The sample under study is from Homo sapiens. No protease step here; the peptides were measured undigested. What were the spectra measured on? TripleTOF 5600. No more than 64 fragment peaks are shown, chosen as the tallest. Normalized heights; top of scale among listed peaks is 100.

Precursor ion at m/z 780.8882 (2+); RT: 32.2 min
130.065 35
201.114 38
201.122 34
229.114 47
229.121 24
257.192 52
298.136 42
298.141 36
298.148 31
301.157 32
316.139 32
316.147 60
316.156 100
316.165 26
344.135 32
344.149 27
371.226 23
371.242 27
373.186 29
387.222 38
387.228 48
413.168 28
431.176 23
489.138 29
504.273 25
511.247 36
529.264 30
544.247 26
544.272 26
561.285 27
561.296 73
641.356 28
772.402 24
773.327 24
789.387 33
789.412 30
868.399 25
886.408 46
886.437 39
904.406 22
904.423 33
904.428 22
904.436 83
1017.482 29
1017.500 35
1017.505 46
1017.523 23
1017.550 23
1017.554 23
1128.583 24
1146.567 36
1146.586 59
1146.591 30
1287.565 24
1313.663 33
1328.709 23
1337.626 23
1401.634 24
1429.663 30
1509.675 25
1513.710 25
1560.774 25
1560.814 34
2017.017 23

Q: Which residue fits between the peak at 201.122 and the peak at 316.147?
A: The separation is 115.025, consistent with aspartate (D) at residue mass 115.027.

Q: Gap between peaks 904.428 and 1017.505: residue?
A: The gap is 113.077, which matches leucine or isoleucine (L/I), residue mass 113.084.

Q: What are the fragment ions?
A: 201.122 is b(2); 298.141 is b(3)-18; 316.147 is b(3); 344.149 is DVE internal; 431.176 is SDVE internal; 504.273 is y(4); 544.272 is b(5); 561.285 is y(5); 772.402 is b(7); 789.387 is y(7); 886.408 is y(8)-18; 904.428 is y(8); 1017.505 is y(9); 1128.583 is y(10)-18; 1146.567 is y(10); 1429.663 is b(13); 1560.774 is parent

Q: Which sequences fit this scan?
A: LSDVELDDLGKDEL 0.99

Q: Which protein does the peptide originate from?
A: Protein disulfide-isomerase A6 (PDIA6, Q15084), residues 427 to 440.

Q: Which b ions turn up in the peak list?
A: b2, b3, b5, b7 and b13.